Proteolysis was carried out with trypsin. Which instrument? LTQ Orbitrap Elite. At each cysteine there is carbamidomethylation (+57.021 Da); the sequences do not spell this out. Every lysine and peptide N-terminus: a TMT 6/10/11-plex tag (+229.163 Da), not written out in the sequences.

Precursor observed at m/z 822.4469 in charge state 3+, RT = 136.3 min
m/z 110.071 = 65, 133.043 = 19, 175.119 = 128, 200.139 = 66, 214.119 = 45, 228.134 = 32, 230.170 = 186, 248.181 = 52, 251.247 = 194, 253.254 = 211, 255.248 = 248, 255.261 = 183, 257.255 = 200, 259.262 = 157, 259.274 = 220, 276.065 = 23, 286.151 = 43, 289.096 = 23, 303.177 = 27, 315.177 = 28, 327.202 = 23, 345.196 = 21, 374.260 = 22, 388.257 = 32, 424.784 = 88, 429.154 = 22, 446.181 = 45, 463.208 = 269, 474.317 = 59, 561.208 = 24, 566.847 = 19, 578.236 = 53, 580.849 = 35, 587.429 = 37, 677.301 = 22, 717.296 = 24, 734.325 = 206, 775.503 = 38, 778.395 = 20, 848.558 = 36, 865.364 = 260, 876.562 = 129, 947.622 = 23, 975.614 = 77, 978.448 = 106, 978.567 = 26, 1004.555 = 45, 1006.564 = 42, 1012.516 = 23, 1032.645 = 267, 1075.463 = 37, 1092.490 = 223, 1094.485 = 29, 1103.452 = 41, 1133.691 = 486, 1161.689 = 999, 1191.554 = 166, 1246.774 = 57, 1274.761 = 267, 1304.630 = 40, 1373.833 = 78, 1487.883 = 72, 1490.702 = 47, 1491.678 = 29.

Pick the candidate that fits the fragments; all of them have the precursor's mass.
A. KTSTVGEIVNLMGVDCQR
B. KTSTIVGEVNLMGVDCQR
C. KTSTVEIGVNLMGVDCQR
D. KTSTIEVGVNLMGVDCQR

Final answer: A, KTSTVGEIVNLMGVDCQR. b and y ions matched: 22 for A, 17 for B, 19 for C and 17 for D.

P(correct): 99%
Peak assignments: 133.043 = imm C(cam), 175.119 = y1, 200.139 = internal-NL-28, 214.119 = internal-VN, 228.134 = internal-NL, 230.170 = cleaved tag, 276.065 = internal-DC, 286.151 = y2-17, 289.096 = internal-CQ, 303.177 = y2, 327.202 = internal-IVN, 388.257 = b3^2+, 446.181 = y3-17, 463.208 = y3, 561.208 = y4-17, 578.236 = y4, 587.429 = b1, 677.301 = y5, 717.296 = y6-17, 734.325 = y6, 775.503 = b3, 848.558 = a4, 865.364 = y7, 876.562 = b4, 947.622 = a5, 975.614 = b5, 978.448 = y8, 1032.645 = b6, 1075.463 = y9-17, 1092.490 = y9, 1133.691 = a7, 1161.689 = b7, 1191.554 = y10, 1246.774 = a8, 1274.761 = b8, 1304.630 = y11, 1373.833 = b9, 1487.883 = b10, 1490.702 = y13